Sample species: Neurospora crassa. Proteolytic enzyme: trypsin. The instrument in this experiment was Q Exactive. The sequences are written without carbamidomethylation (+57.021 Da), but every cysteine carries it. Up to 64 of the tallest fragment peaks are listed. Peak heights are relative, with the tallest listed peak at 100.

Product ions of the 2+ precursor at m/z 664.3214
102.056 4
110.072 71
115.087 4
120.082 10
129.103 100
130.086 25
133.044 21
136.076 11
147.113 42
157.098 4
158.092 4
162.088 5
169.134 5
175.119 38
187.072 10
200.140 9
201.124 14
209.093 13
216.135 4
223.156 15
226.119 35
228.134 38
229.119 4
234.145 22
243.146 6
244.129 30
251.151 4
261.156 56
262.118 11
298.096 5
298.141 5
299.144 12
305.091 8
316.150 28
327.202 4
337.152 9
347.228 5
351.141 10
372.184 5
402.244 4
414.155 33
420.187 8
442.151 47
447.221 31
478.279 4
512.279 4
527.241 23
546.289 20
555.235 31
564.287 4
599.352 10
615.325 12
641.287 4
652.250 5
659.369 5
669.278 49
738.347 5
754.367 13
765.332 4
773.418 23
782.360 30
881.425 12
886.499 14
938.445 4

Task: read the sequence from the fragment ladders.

A neutral mass of 1326.628 Da follows from the precursor at m/z 664.3214 with charge 2+.

y series, read from the C-terminus, beginning at water plus a proton (19.018):
y1 147.113: +128.095 = K
y2 261.156: +114.043 = N
y? 447.221: +186.065 = tentatively W, or A + D, or E + G, order unknown
y? 546.289: +99.068 = V
y? 659.369: +113.080 = L/I
y? 773.418: +114.049 = N
y? 886.499: +113.081 = L/I
The last y ion falls 441.14 short of MH+, which corresponds to a gap, not read here

b series, N-terminal residue first, counted from a proton (1.007):
b? 305.091: +304.084 = a gap, not read here
b? 442.151: +137.060 = H
b? 555.235: +113.084 = L/I
b? 669.278: +114.043 = N
b? 782.360: +113.082 = L/I
b? 881.425: +99.065 = V
b? 938.445: +57.020 = G
Subtract the last b ion from the whole peptide (MH+, less water): 371.18 = a gap, not read here

Across the two ladders, b 938.445 to the complement of y 261.156: 129.04 = E

That gives (304.084 Da)HLNLVGENK; these steps do not settle the rest. Read L as L or I.

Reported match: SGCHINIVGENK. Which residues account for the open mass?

304.084 Da is SGC[Carbamidomethyl], whose residues add up to 304.084.
Its calculated mass is 1326.635 Da, and the precursor gives 1326.628.

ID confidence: 99%
Peak identities: 102.056 imm E, 110.072 imm H, 129.103 y1-H2O, 130.086 y1-NH3, 133.044 imm C(cam), 147.113 y1, 157.098 internal-VG, 187.072 internal-GE, 200.140 internal-IN-CO, 223.156 internal-HI-CO, 228.134 internal-IN, 243.146 y2-H2O, 244.129 y2-NH3, 251.151 internal-HI, 261.156 y2, 298.096 internal-CH, 305.091 b3, 327.202 internal-NIV, 372.184 y3-H2O, 414.155 a4, 442.151 b4, 447.221 y4, 478.279 internal-HINI, 512.279 y9(2+), 527.241 a5, 546.289 y5, 555.235 b5, 641.287 a6, 652.250 b6-NH3, 659.369 y6, 669.278 b6, 754.367 a7, 765.332 b7-NH3, 773.418 y7, 782.360 b7, 881.425 b8, 886.499 y8, 938.445 b9